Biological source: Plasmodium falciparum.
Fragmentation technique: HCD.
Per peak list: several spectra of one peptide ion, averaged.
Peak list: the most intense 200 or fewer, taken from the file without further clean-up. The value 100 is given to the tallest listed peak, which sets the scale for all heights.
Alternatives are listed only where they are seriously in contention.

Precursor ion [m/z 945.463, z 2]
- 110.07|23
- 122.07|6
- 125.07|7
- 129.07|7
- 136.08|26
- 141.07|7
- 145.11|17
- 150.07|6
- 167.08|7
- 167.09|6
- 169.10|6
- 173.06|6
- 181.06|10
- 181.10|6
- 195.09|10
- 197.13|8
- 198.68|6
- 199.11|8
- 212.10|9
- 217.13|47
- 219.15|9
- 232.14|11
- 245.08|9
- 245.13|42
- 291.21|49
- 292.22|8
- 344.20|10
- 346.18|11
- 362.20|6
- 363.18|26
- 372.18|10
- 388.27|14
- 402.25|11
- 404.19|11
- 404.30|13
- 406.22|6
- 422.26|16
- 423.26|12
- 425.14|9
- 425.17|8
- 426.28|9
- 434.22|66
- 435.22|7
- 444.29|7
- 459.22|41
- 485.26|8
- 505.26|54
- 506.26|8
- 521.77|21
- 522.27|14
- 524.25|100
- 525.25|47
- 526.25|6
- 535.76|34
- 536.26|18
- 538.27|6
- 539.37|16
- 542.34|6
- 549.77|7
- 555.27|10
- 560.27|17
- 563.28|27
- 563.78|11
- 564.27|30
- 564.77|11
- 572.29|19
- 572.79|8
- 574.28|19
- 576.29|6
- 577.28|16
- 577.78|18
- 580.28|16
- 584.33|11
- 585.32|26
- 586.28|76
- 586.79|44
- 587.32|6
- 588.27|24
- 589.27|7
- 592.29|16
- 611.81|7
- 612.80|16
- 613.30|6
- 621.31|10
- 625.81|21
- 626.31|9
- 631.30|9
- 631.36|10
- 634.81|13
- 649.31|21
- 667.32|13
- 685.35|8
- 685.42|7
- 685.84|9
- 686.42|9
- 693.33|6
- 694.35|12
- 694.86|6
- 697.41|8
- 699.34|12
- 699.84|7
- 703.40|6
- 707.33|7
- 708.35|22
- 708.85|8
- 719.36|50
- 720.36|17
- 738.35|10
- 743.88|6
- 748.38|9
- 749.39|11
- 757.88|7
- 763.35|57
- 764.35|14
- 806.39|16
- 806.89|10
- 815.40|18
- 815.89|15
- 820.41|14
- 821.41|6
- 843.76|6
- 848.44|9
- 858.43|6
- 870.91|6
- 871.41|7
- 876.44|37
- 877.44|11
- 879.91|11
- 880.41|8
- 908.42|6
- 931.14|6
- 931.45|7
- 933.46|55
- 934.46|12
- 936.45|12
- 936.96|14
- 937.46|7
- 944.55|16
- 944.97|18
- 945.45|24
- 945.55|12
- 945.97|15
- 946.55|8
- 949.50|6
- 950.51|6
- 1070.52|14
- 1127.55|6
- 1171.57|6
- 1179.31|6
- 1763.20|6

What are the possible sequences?
* [+144.1021]-SMAASGNLGHTPFVDEL [99%]

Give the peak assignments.
719.36 -> y6, 820.41 -> y7, 621.31 -> y11^2+, 232.14 -> b1, 363.18 -> b2, 434.22 -> b3, 505.26 -> b4, 592.29 -> b5, 649.31 -> b6, 763.35 -> b7, 876.44 -> b8, 933.46 -> b9, 1070.52 -> b10, 535.76 -> b10^2+, 1171.57 -> b11, 586.28 -> b11^2+, 634.81 -> b12^2+, 708.35 -> b13^2+, 757.88 -> b14^2+, 815.40 -> b15^2+, 879.91 -> b16^2+, 612.80 -> y11-NH3^2+, 574.28 -> b5-H2O, 631.30 -> b6-H2O, 858.43 -> b8-H2O, 577.28 -> b11-H2O^2+, 625.81 -> b12-H2O^2+, 699.34 -> b13-H2O^2+, 806.39 -> b15-H2O^2+, 870.91 -> b16-H2O^2+, 406.22 -> a3, 848.44 -> a8, 936.45 -> prec-H2O^2+, 945.45 -> prec^2+, 167.09 -> internal-GH-CO, 181.10 -> internal-TP-H2O, 195.09 -> internal-GH, 199.11 -> internal-TP, 217.13 -> internal-PF-CO, 245.08 -> internal-DE, 245.13 -> internal-PF, 344.20 -> internal-PFV, 346.18 -> internal-TPF, 459.22 -> internal-PFVD, 588.27 -> internal-PFVDE, 110.07 -> imm(H), 145.11 -> whole tag, 435.22 -> b3 iso1, 506.26 -> b4 iso1, 536.26 -> b10^2+ iso1, 577.78 -> b11-H2O^2+ iso1, 586.79 -> b11^2+ iso1, 589.27 -> internal-PFVDE iso1, 613.30 -> y11-NH3^2+ iso1, 626.31 -> b12-H2O^2+ iso1, 699.84 -> b13-H2O^2+ iso1, 708.85 -> b13^2+ iso1, 720.36 -> y6 iso1, 764.35 -> b7 iso1, 806.89 -> b15-H2O^2+ iso1, 815.89 -> b15^2+ iso1, 821.41 -> y7 iso1, 871.41 -> b16-H2O^2+ iso1, 877.44 -> b8 iso1, 880.41 -> b16^2+ iso1, 934.46 -> b9 iso1, 936.96 -> prec-H2O^2+ iso1, 937.46 -> prec-H2O^2+ iso2, 945.97 -> prec^2+ iso1

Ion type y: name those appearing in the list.
y6, y7 and y11.